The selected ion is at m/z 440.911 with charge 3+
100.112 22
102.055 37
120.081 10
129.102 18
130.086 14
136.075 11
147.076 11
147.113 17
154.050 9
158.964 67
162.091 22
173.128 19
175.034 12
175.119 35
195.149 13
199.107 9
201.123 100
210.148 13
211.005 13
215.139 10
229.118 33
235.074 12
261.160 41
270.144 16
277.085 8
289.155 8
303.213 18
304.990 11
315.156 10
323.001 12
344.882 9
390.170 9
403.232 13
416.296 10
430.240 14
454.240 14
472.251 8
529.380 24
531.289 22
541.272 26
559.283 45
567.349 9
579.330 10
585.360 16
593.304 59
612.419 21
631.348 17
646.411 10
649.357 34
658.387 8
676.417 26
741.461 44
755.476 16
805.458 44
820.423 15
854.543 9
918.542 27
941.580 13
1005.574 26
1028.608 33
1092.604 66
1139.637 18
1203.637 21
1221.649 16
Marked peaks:
a2: 201.123
y9: 1092.604
y6: 805.458
y6-CH4SO: 741.461
imm E: 102.055
y1: 175.119
b2: 229.118
y9-CH4SO: 1028.608
y7: 918.542
y8: 1005.574
y5: 676.417
y4: 529.380
y10-H2O: 1203.637
y5-CH4SO: 612.419
y2: 303.213
y10: 1221.649
y6²⁺: 403.232
y8-CH4SO: 941.580
y3: 416.296
y7-CH4SO: 854.543
internal IEM[+15.9949]: 390.170
Suggested sequence: VESSIEM[+15.9949]LLKR (0.99)
Modifications: oxidation on M7
Molecular formula: C56H101N15O19S
Monoisotopic mass: 1319.7119 Da
Intensity explained: 45%
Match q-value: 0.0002
Protein match: Protein translocase subunit SecY (secY, A0A2K5AP63)
Residues whose order the peaks leave open: none

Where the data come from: Organism(s): Candidatus Nitrosocaldus cavascurensis. Cleaved with trypsin. The experiment used Q Exactive HF as its mass spectrometer. Charge deconvolution was applied to those fragments whose charge was readable.